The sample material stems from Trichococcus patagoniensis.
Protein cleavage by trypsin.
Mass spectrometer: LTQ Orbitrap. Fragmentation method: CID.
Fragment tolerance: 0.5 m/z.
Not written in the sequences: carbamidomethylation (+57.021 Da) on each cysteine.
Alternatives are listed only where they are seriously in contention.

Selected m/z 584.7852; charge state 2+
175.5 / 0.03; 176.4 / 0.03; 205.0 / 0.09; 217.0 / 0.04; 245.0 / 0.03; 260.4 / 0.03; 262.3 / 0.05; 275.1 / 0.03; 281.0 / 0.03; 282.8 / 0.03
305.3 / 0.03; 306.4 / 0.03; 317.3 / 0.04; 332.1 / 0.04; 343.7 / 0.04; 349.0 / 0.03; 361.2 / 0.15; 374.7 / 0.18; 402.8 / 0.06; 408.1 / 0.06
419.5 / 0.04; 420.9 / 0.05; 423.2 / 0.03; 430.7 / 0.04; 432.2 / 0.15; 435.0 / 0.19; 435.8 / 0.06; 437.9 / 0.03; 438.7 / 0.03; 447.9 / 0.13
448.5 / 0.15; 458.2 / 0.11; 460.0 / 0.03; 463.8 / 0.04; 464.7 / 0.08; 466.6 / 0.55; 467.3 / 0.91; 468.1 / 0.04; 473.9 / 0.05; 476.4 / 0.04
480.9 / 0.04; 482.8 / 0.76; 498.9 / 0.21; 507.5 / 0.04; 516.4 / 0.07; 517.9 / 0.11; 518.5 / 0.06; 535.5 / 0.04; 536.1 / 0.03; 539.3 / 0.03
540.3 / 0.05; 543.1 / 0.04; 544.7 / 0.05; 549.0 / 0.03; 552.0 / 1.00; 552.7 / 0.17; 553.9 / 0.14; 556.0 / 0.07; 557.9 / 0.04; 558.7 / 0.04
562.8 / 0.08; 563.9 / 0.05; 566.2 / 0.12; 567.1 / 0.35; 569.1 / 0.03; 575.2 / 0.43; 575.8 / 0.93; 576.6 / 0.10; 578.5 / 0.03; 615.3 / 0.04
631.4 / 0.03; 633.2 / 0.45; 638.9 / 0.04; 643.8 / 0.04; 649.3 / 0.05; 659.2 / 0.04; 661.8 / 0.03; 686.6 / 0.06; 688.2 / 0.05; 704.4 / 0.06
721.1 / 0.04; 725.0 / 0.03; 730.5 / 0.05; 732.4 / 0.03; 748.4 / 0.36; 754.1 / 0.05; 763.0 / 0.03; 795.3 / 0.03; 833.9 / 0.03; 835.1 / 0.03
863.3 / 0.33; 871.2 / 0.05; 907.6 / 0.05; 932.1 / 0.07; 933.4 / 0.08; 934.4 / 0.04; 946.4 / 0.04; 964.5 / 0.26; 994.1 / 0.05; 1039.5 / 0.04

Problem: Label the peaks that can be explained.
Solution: 361.2 y3 +VSR; 447.9 y4 +S; 633.2 y6 +GK; 748.4 y7 +D; 374.7 y7++; 863.3 y8 +D; 432.2 y8++; 964.5 y9 +T; 482.8 y9++; 205.0 b2 +GF; 536.1 b5 +TDD; 721.1 b7 +GK; 615.3 y6-H2O; 946.4 y9-H2O; 575.8 precursor-H2O++

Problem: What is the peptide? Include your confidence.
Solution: GFTDDGKSVSR
Confidence in the match: firm, 99%